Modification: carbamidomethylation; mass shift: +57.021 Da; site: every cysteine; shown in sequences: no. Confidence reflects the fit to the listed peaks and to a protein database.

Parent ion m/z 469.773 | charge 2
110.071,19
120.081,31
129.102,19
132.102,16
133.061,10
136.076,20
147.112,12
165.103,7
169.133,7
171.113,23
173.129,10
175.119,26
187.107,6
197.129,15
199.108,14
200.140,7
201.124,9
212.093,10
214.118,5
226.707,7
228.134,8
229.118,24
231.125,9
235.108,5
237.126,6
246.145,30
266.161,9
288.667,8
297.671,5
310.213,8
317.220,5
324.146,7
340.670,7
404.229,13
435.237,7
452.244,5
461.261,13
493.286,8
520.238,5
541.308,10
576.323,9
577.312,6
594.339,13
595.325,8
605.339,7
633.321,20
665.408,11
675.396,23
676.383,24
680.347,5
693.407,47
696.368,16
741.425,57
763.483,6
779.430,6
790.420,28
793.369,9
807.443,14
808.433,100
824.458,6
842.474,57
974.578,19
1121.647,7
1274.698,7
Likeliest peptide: KHNLTVNL
Confidence: 98%
Not ruled out: none
Elemental formula: C41H71N13O12 | Calculated monoisotopic mass: 937.5345 Da | Intensity explained: 34% | Source protein: Ubiquitin carboxyl-terminal hydrolase 20 (USP20, Q9Y2K6) | Residues: 69-76 | Precursor neutral mass: 937.531 Da | Specificity: one end was not made by the enzyme | Residues whose order the peaks leave open: K1-H2, N3-L4
Fragment assignments: {"y1": 132.102, "y2": 246.145, "b2": 266.161, "b4": 493.286, "b5": 594.339, "b5 2+": 297.671, "b6": 693.407, "b7": 807.443, "b7 2+": 404.229, "y2-H2O": 228.134, "y2-NH3": 229.118, "b5-H2O": 576.323, "b5-NH3": 577.312, "b5-H2O 2+": 288.667, "b6-H2O": 675.396, "b6-NH3": 676.383, "b7-NH3": 790.420, "a6": 665.408, "p-NH3 2+": 461.261, "imm. H": 110.071}

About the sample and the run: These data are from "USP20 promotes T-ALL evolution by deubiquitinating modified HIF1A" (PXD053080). The specimen is from Homo sapiens. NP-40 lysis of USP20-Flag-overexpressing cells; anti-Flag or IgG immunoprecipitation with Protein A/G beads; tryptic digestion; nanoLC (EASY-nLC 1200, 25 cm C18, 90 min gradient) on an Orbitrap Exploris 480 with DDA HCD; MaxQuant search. Conditions of this sample: material: cell lysate immunoprecipitate; genotype: USP20-Flag overexpression; treatment: anti-Flag (USP20-Flag) pull-down. Digested with trypsin. Tandem mass spectra were obtained on Orbitrap Exploris 480. Fragment m/z values are singly charged equivalents where a charge could be assigned, and as recorded otherwise.